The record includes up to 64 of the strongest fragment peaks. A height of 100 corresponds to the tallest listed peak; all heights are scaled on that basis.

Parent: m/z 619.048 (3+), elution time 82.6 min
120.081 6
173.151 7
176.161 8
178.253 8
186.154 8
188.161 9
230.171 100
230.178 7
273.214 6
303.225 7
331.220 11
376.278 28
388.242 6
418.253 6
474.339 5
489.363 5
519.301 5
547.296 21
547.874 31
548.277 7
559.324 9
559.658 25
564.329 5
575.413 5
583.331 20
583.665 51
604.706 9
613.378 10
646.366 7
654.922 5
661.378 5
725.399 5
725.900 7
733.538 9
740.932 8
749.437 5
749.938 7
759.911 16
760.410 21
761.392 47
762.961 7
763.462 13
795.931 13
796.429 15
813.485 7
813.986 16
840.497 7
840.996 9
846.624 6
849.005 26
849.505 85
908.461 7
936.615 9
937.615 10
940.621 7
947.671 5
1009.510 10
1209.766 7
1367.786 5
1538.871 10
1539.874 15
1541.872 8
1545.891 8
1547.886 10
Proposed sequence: [TMT6plex]-TSQ[Deamidated]VDFTLK[TMT6plex]K[TMT6plex], 99%
PTMs: a TMT 6/10/11-plex tag on the N-terminus, deamidation on Q3, a TMT 6/10/11-plex tag on K9 and a TMT 6/10/11-plex tag on K10
From protein: Putative cell wall binding repeat 2-containing protein (Dhaf_4483, B8FWI6)
Protein positions: 613-622
Measured neutral mass: 1854.122 Da
Interpreted peaks: {"376.28": "y1", "733.54": "y2", "846.62": "y3", "947.67": "y4", "474.34": "y4++", "547.87": "y5++", "1209.77": "y6", "654.92": "y7++", "762.96": "y9++", "331.22": "b1", "418.25": "b2", "547.30": "b3", "646.37": "b4", "761.39": "b5", "908.46": "b6", "1009.51": "b7", "303.23": "a1", "519.30": "a3", "120.08": "immonium F", "230.17": "cleaved tag"}

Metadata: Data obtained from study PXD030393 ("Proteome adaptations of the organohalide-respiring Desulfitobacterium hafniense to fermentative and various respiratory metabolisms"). Organism: Desulfitobacterium hafniense DCB-2. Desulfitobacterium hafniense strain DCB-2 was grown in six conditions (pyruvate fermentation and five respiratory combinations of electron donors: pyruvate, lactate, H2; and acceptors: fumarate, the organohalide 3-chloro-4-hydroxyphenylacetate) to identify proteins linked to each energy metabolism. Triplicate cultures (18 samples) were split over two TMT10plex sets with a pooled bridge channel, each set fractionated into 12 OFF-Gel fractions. Sample conditions: strain: DCB-2; material: cells; extract: OFF-Gel peptide fraction; fraction: 11. Proteolysis: trypsin. Instrument = Orbitrap Fusion Lumos; fragmentation = HCD.